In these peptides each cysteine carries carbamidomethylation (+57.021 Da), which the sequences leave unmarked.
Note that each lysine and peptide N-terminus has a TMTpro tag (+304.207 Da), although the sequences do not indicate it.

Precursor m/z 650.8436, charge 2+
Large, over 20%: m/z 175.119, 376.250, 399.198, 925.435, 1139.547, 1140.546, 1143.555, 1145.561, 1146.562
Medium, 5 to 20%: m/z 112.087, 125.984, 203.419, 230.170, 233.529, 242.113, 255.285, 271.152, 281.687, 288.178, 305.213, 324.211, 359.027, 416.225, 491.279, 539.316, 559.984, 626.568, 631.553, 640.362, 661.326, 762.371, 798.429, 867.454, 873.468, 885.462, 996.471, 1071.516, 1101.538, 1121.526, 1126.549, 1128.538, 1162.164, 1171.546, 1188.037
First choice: AYTTGSPGSR
Confidence: confident
Molecular formula: C49[13C]7H90N14[15N]2O19; Monoisotopic mass: 1299.6744 Da; Error: -1.3 ppm; Backbone bonds with an ion: 6 of 9; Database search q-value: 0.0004; Protein match: Rho family-interacting cell polarization regulator 1 (RIPOR1, Q6ZS17); Protein's organism: Homo sapiens; Neutral mass: 1299.673 Da
Fragment ions: 112.087: imm(R-NH3), 175.119: y1, 242.113: int GSP, 305.213: cleaved tag, 376.250: b1, 399.198: y4-NH3, 416.225: y4, 539.316: b2, 640.362: b3, 661.326: y7, 762.371: y8, 798.429: b5, 867.454: b6-H2O, 885.462: b6, 925.435: y9

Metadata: The biological source of the sample is Homo sapiens. Digestion of the proteins employed trypsin. Fragment spectra were generated by HCD and measured on Orbitrap Exploris 480.